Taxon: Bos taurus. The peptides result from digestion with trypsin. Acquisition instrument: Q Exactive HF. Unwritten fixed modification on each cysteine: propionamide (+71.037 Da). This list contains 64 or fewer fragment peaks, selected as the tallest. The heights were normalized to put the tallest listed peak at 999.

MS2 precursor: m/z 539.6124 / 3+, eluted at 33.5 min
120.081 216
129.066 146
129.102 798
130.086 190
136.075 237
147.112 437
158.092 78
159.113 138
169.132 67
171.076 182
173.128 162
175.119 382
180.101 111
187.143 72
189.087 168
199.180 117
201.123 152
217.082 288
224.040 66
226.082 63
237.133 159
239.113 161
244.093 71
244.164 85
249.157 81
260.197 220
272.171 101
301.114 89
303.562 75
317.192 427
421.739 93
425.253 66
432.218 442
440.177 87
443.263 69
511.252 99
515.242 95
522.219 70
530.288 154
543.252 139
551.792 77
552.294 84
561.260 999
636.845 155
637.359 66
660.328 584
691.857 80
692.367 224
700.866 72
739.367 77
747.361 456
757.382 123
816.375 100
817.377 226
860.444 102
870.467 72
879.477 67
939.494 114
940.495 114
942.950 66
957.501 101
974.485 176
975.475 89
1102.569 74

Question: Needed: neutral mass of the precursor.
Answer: Computed: 1615.815 Da. Method: (m/z − 1.00728) × 3.

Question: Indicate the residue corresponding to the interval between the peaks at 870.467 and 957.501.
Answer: A gap of 87.034 fits serine (S), residue mass 87.032.

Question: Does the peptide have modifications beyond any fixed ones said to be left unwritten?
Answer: No.

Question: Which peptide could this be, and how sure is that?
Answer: TDQGIKNLSVEDAAR
Reliability: very strong, 99%

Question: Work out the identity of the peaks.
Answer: {"y5": 561.260, "y6": 660.328, "y7": 747.361, "y4": 432.218, "y3": 317.192, "y1": 175.119, "b2": 217.082, "y13-NH3++": 692.367, "y9": 974.485, "a2": 189.087, "int(LS-CO)": 173.128, "y12++": 636.845, "int(LS)": 201.123, "y5-H2O": 543.252, "b7": 757.382, "b9-H2O M+1": 940.495, "b9-H2O": 939.494, "y8": 860.444, "b9": 957.501, "b5": 515.242, "int(DQG)": 301.114, "y10++ M+1": 552.294, "y1-NH3": 158.092, "y10++": 551.792, "b7-H2O": 739.367, "y10": 1102.569, "b8": 870.467, "y13++": 700.866, "int(DQ)": 244.093}

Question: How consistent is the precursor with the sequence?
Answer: -0.7 ppm, based on a calculated m/z of 539.6128.

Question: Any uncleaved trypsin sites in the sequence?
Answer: Missed cleavages: 1; C-terminal to K6.

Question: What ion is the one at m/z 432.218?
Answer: m/z 432.218 is assigned as y4, that is, the last 4 residues (DAAR), charge 1+.